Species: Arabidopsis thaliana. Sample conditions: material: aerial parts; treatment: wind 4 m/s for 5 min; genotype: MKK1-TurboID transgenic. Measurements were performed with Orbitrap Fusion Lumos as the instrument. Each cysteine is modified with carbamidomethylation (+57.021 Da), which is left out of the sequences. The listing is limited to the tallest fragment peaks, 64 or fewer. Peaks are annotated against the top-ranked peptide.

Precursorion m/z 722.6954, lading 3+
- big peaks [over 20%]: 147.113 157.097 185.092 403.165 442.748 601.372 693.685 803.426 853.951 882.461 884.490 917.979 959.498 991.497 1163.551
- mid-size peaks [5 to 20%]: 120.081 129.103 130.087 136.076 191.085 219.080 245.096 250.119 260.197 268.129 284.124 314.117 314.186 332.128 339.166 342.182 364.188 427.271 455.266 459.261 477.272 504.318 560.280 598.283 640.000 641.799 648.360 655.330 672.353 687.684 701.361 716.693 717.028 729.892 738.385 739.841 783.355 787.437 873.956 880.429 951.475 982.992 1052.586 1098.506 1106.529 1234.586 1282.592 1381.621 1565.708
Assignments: 147.113 (y1+) | 260.197 (y2+) | 504.318 (y4+) | 601.372 (y5+) | 787.437 (y7+) | 884.490 (y8+) | 442.748 (y8++) | 1052.586 (y10+) | 648.360 (y12++) | 729.892 (y13++) | 803.426 (y14++) | 853.951 (y15++) | 882.461 (y16++) | 917.979 (y17++) | 991.497 (y18++) | 693.685 (y19+++) | 185.092 (b2+) | 332.128 (b3+) | 403.165 (b4+) | 1282.592 (b12+) | 641.799 (b12++) | 1565.708 (b15+) | 783.355 (b15++) | 129.103 (y1-H2O+) | 130.087 (y1-NH3+) | 873.956 (y16-NH3++) | 959.498 (y18-CH4SO++) | 982.992 (y18-NH3++) | 268.129 (b3-CH4SO+) | 314.117 (b3-H2O+) | 339.166 (b4-CH4SO+) | 157.097 (a2+) | 701.361 (precursor-CH4SO+++) | 716.693 (precursor-H2O+++) | 191.085 (internal M(ox)A-CO) | 219.080 (internal M(ox)A) | 245.096 (internal PM(ox)) | 284.124 (internal PGE) | 342.182 (internal PPF) | 455.266 (internal PPFI) | 120.081 (imm. F) | 136.076 (imm. Y) | 717.028 (precursor-H2O+++ isotope)
Likeliest peptide: SPM(ox)AGTFYRSPAPGEPPFIK [almost certain]
Modified residues: oxidation on M3 | Calculated mass: 2165.0616 Da | Mass error: +1.3 ppm | Explained intensity: 83% | Bonds covered: 15 of 19 | Order not shown by the fragments: R9-S10, P11-A12, G14-E15, P17-F18